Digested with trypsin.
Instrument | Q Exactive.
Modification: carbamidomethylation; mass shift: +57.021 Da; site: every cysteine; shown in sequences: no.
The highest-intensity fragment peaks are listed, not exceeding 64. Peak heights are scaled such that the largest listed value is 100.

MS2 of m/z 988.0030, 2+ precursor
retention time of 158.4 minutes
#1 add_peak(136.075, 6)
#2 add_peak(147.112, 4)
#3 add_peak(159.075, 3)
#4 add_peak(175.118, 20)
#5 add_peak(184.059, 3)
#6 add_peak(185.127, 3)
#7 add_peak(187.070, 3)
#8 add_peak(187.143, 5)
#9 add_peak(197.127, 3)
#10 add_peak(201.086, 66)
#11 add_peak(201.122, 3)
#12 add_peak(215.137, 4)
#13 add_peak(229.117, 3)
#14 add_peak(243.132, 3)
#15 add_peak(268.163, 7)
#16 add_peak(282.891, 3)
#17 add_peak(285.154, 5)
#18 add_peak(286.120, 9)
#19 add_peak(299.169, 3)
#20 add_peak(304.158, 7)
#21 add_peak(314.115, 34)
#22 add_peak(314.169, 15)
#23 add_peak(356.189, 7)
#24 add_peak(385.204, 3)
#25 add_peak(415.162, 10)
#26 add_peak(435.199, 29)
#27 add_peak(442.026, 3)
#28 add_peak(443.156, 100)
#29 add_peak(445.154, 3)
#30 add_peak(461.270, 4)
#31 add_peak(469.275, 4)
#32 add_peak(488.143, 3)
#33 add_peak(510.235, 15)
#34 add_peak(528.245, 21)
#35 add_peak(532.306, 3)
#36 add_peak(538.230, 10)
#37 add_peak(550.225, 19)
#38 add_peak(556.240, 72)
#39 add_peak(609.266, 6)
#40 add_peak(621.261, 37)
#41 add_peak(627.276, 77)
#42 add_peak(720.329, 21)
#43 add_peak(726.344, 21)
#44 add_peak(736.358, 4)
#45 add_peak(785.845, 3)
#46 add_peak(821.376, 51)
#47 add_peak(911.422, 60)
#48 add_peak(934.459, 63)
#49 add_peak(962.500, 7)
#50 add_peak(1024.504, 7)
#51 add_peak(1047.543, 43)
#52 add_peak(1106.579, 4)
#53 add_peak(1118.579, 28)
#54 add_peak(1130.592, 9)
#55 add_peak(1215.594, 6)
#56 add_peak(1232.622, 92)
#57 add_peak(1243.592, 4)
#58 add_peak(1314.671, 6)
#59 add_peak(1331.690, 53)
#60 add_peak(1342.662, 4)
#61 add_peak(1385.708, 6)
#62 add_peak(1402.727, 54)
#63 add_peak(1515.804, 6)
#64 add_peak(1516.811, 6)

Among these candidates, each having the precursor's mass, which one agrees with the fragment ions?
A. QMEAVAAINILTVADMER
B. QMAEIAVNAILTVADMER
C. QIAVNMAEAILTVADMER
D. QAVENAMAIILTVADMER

Candidate B: QMAEIAVNAILTVADMER.

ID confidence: near certain
Annotation: AD-CO internal 159.08; y(1) 175.12; IA internal 185.13; AD internal 187.07; LT-CO internal 187.14; LT-H2O internal 197.13; AE internal 201.09; TV internal 201.12; LT internal 215.14; EI internal 243.13; AVN internal 285.15; NAI internal 299.17; y(2) 304.16; b(3)-NH3 314.12; AEI internal 314.17; AVNA internal 356.19; AEIA internal 385.20; y(3) 435.20; b(4)-NH3 443.16; y(4) 550.23; b(5)-NH3 556.24; y(5) 621.26; b(6)-NH3 627.28; y(6) 720.33; b(7)-NH3 726.34; y(7) 821.38; b(9)-NH3 911.42; y(8) 934.46; b(10)-NH3 1024.50; y(9) 1047.54; y(10) 1118.58; y(11)-NH3 1215.59; y(11) 1232.62; y(12)-NH3 1314.67; y(12) 1331.69; y(13)-NH3 1385.71; y(13) 1402.73; y(14) 1515.80; y(14) M+1 1516.81
Probably mixed in: YVASLLGGAVTEVEEGEEPAPFWASLGGK (3+), giving y(1) 147.11; y(5) 461.27; y(6) 532.31; y(9) 962.50; y(11) 1130.59